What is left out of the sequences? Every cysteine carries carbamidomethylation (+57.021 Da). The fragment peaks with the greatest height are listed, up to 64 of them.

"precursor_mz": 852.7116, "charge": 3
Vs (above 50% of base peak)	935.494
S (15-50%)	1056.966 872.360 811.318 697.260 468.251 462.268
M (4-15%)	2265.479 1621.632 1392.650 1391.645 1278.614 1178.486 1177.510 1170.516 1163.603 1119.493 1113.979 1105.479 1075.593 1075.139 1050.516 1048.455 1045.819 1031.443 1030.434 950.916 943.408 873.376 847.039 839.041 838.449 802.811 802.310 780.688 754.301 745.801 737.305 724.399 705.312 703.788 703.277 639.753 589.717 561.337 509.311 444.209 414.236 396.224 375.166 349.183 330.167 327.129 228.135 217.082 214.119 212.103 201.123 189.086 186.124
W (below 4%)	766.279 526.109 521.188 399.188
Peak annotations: 349.18 y_3; 462.27 y_4; 561.34 y_5; 724.40 y_6; 838.45 y_7; 935.49 y_8; 468.25 y_8++; 1050.52 y_9; 1163.60 y_10; 950.92 y_17++; 1056.97 y_19++; 1113.98 y_20++; 1170.52 y_21++; 780.69 y_21+++; 217.08 b_2; 330.17 b_3; 444.21 b_4; 1621.63 b_15; 1048.46 y_19-NH3++; 1105.48 y_20-NH3++; 189.09 a_2; 847.04 precursor-NH3+++; 201.12 internal LS; 212.10 internal NP; 228.14 internal LN; 327.13 internal NPD; 375.17 internal PNY
Putative peptide: TDLNPDNLQGGDDLDPNYVLSSR with a calcium ion in place of two protons (+37.947 Da) (unlocalised) 0.90
From protein: Creatine kinase B-type (Ckb, Q04447)
Neutral mass: 2555.113 Da

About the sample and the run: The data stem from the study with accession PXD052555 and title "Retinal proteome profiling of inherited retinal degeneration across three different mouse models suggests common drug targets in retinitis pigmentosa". Sample source (organism): Mus musculus. Conditions of this sample: material: retina; genotype: Pde6b rd10 homozygous; health: retinitis pigmentosa model; time: postnatal day 38; setting: dark rearing to postnatal day 28, then cyclic light rearing for 9 days; sex: female. Protease: trypsin. Spectra were recorded on Q Exactive using HCD fragmentation.